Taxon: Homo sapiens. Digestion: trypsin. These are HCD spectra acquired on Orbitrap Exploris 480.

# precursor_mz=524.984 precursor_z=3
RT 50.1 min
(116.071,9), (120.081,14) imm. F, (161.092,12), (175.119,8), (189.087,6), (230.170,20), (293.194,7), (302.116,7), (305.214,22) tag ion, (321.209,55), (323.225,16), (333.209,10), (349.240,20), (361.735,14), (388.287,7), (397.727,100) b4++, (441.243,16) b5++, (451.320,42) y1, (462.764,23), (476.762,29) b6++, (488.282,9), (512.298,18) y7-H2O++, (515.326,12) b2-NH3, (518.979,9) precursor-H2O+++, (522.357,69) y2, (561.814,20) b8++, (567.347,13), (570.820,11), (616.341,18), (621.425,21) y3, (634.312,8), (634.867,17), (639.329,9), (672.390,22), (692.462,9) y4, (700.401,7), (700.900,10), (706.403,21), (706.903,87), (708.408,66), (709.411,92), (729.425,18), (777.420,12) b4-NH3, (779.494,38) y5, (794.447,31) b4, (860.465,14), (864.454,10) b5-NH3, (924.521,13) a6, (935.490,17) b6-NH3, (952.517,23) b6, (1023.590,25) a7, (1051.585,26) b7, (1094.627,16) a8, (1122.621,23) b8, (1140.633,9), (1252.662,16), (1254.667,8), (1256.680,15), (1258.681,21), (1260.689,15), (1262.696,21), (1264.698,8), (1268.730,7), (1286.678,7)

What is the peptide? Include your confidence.
(tmtpro)-RAFDSAVAK(tmtpro), strong

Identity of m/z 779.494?
The ion y5 gives the peak at m/z 779.494; it corresponds to the last 5 residues (SAVAK), charge 1+.